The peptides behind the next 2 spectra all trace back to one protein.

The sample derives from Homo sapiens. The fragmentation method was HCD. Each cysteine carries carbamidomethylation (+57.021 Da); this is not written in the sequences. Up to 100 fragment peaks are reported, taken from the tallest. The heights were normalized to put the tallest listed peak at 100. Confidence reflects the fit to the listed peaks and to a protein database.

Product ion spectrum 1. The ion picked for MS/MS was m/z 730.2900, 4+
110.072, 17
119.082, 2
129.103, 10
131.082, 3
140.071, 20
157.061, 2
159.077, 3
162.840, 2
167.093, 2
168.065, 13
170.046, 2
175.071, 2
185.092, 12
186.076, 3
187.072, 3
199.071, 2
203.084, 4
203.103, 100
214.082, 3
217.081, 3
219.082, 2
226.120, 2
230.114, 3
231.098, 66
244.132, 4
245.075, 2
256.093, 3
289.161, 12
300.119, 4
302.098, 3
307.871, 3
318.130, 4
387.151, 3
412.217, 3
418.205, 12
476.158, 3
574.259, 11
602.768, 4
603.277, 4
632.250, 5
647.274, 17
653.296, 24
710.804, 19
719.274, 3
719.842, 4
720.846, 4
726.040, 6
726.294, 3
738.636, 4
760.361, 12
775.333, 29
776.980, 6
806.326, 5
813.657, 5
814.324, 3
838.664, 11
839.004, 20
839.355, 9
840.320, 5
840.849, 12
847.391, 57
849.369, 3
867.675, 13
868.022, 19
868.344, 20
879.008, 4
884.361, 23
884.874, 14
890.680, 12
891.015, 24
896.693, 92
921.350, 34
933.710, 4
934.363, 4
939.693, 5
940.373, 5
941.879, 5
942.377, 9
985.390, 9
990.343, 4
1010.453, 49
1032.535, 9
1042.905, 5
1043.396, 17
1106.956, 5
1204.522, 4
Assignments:
110.07 immonium H
131.08 internal TG-28
157.06 internal SS-18
159.08 internal TG
175.07 internal SS
187.07 internal GE
199.07 internal ES-18
203.10 a2
217.08 internal ES
219.08 internal SM
231.10 b2
245.08 internal ED
289.16 y2
300.12 b3-18
302.10 internal GED
318.13 b3
387.15 b4-18
418.21 y3
574.26 y9^2
602.77 y10^2
647.27 y5
653.30 y11^2
710.80 y12^2
726.04 parent-17^4
726.29 parent-17^4 13C
760.36 y6
775.33 y13^2
838.66 y22^3
839.00 y22^3 13C
840.85 y14^2
847.39 y7
867.68 y23^3
884.36 y15^2
896.69 y24^3
939.69 y25^3
941.88 y16^2
942.38 y16^2 13C
985.39 y17^2
1010.45 y8
1042.91 y18^2
1106.96 y19^2
1204.52 y10
Top candidate: TESSGEDKDSDSMEDTGHYSINDENR (confidence 90%)

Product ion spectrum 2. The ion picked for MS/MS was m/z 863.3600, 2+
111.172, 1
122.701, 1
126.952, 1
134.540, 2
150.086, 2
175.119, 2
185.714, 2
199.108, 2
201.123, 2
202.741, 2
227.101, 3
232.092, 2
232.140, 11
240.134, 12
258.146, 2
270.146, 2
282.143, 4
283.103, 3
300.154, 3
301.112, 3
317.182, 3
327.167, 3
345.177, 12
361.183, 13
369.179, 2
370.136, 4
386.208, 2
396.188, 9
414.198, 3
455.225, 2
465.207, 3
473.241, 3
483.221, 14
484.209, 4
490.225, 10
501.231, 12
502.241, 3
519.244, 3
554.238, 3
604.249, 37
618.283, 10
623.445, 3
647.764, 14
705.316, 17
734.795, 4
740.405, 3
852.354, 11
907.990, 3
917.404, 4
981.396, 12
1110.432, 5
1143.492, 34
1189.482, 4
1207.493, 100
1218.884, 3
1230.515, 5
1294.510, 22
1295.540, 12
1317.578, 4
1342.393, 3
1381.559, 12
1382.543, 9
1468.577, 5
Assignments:
175.12 y1
199.11 internal PE-28
201.12 internal SL
227.10 internal PE
232.14 y2
240.13 b3-18
258.15 b3
317.18 a4
327.17 b4-18
345.18 b4
361.18 y3
414.20 b5-18
490.23 y4
501.23 b6-18
519.24 b6
604.25 y11^2
618.28 y6
647.76 y12^2
705.32 y7
734.80 y14^2
852.35 y8
981.40 y9
1110.43 y10
1143.49 y11-64
1189.48 y11-18
1207.49 y11
1230.52 y12-64
1294.51 y12
1381.56 y13
1468.58 y14
Top candidate: GSLSSSPEEM[+15.9949]SGAEEGR (confidence 90%)

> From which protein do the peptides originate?
DDB1- and CUL4-associated factor 8 (DCAF8, Q5TAQ9).

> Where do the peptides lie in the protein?
GSLSSSPEEMSGAEEGR (17-33), TESSGEDKDSDSMEDTGHYSINDENR (69-94).

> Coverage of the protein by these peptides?
The peptides include 43 of the 597 residues of the protein (7%).